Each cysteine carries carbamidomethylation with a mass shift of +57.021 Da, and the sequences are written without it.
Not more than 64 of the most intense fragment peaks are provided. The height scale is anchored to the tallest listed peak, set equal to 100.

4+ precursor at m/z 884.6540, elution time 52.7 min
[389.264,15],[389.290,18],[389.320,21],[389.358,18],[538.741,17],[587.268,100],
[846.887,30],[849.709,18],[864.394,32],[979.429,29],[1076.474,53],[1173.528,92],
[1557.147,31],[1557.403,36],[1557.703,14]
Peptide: VETDKYEFHINVCGPVSVGACPPDSGACQVSR 0.60
Neutral mass: 3534.587 Da
Fragment matches: 538.741 y10²⁺; 587.268 y11²⁺; 846.887 b14²⁺; 864.394 y8; 979.429 y9; 1076.474 y10; 1173.528 y11

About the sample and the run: organism=Bos taurus. enzyme=trypsin. Acquired on Q Exactive.